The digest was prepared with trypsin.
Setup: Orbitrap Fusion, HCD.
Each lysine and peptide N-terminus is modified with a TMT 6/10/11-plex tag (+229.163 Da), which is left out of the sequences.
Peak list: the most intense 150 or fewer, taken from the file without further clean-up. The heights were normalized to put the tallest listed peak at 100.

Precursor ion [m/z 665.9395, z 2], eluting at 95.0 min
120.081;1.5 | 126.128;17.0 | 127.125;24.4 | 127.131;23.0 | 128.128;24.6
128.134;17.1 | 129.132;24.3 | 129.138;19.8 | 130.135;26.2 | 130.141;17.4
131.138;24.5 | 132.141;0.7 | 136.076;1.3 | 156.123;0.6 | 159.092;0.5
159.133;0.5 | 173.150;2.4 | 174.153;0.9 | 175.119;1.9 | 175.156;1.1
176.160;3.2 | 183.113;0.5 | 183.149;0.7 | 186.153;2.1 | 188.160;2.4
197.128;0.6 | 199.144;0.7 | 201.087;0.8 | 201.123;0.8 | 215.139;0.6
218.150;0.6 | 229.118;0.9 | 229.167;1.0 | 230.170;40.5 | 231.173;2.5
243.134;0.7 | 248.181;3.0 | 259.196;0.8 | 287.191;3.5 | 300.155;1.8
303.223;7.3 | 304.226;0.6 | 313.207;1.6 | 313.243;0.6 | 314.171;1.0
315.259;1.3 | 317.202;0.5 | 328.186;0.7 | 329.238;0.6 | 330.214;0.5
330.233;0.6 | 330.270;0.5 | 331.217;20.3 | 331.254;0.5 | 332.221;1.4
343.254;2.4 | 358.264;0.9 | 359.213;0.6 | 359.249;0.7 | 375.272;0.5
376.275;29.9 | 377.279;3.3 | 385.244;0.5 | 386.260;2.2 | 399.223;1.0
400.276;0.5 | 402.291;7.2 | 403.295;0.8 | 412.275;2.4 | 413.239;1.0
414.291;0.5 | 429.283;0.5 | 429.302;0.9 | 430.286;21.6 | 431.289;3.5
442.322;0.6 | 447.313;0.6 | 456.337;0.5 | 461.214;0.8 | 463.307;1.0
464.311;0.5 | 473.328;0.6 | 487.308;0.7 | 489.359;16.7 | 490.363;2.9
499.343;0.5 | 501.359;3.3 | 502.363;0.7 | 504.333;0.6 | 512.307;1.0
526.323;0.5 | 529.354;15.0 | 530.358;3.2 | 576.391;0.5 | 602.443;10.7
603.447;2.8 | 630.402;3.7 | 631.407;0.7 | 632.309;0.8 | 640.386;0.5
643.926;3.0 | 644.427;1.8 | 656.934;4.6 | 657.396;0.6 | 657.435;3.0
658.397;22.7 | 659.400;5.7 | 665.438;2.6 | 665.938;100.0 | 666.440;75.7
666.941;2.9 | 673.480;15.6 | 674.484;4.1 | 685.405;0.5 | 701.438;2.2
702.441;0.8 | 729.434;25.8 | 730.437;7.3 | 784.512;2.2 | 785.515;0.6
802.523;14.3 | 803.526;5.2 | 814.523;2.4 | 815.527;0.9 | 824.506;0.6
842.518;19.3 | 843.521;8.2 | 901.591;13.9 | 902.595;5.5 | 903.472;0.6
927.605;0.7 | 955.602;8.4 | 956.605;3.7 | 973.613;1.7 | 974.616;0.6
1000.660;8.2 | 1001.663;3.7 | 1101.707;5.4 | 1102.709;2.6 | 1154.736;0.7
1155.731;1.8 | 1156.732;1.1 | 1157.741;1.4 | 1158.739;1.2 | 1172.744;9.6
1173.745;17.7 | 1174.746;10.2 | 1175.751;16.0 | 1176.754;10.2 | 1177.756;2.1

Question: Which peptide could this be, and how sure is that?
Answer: TVVEALLK
Probability: 0.99
Other contenders: nothing close

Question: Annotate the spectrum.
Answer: y1 376.275, y2 489.359, y3 602.443, y4 673.480, y5 802.523, y6 901.591, y7 1000.660, b1 331.217, b2 430.286, b3 529.354, b4 658.397, b5 729.434, b6 842.518, b7 955.602, y1-H2O 358.264, y1-NH3 359.249, y5-H2O 784.512, b2-H2O 412.275, b4-H2O 640.386, b6-H2O 824.506, a1 303.223, a2 402.291, a3 501.359, a4 630.402, a5 701.438, a6 814.523, a7 927.605, p-H2O(2+) 656.934, p(2+) 665.938, VV internal 199.144, EA internal 201.087, VE-CO internal 201.123, VE internal 229.118, VEA internal 300.155, EAL internal 314.171, VVE internal 328.186, VVEA internal 399.223, VEAL internal 413.239, whole tag 230.170, reporter 126.128, reporter 127.125, reporter 127.131, reporter 128.128, reporter 128.134, reporter 129.132, reporter 129.138, reporter 130.135, reporter 130.141, reporter 131.138, reporter iso1 132.141, whole tag iso1 231.173, a1 iso1 304.226, b1 iso1 332.221, y1 iso1 377.279, a2 iso1 403.295, b2 iso1 431.289, y2 iso1 490.363, a3 iso1 502.363, b3 iso1 530.358, y3 iso1 603.447, a4 iso1 631.407, p-H2O(2+) iso1 657.435, b4 iso1 659.400, p(2+) iso1 666.440, p(2+) iso2 666.941, y4 iso1 674.484, a5 iso1 702.441, b5 iso1 730.437, y5-H2O iso1 785.515, y5 iso1 803.526, a6 iso1 815.527, b6 iso1 843.521, y6 iso1 902.595, b7 iso1 956.605, y7 iso1 1001.663

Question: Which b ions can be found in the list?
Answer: b1, b2, b3, b4, b5, b6 and b7.

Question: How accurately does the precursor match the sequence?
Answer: The calculated m/z is 665.9391, so the error is +0.5 ppm.

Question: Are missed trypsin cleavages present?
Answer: None present.

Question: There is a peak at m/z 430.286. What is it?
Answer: What appears at m/z 430.286 is b2, namely the first 2 residues (TV), charge 1+.